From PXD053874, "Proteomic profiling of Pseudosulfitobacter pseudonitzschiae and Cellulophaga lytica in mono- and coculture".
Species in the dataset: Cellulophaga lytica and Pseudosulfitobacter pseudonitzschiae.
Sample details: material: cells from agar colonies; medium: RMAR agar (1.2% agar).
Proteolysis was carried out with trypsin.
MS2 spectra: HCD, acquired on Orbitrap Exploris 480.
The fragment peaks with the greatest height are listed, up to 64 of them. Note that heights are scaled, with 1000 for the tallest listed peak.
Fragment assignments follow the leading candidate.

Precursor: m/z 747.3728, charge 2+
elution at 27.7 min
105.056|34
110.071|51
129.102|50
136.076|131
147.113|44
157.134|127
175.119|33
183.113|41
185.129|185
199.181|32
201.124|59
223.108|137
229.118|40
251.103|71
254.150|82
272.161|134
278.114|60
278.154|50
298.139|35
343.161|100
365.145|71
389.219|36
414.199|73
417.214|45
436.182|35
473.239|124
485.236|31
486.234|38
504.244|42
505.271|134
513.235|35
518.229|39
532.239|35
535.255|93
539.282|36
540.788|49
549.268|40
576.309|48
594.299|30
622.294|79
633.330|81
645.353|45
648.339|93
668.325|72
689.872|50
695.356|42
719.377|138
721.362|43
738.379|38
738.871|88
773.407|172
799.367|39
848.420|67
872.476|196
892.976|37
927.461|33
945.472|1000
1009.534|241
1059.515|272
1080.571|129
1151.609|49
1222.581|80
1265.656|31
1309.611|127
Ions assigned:
mz,ion
147.113,y(1) +K
278.154,y(2) +M
535.255,y(4) +QE
648.339,y(5) +L
719.377,y(6) +A
848.420,y(7) +E
945.472,y(8) +P
473.239,y(8)^2+
1059.515,y(9) +N
1222.581,y(10) +Y
1309.611,y(11) +S
185.129,b(2) +LA
272.161,b(3) +S
549.268,b(5) +YN
129.102,y(1)-H2O
518.229,y(4)-NH3
927.461,y(8)-H2O
254.150,b(3)-H2O
417.214,b(4)-H2O
532.239,b(5)-NH3
157.134,a(2)
223.108,internal SY-CO
251.103,internal SY
278.114,internal YN
298.139,internal PEA
365.145,internal SYN
436.182,internal ASYN
539.282,internal PEALQ
668.325,internal PEALQE
136.076,imm(Y)
Leading candidate: LASYNPEALQEMK
Probability: 0.99
Runners-up: n/a
Modifications: none | Chemical formula: C65H104N16O22S | Calculated monoisotopic mass: 1492.7232 Da | Error: +5.3 ppm | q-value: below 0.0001